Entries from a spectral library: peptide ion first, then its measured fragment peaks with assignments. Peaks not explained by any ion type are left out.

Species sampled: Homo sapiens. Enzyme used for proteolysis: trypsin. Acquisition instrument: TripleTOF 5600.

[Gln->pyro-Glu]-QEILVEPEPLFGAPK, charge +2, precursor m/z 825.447
[
86.10 [858] imm(L/I)
120.08 [234] imm(F)
129.10 [230] y1-H2O
244.17 [385] y2
326.17 [230] a3
354.16 [701] b3
372.23 [349] y4
439.26 [503] a4
467.26 [656] b4
469.27 [306] y9-H2O++
519.30 [655] y5
566.33 [349] b5
729.44 [809] y7
816.92 [231] precursor-NH3++
955.51 [1000] y9
1084.58 [383] y10
1183.63 [575] y11
]
Match confidence: 0.99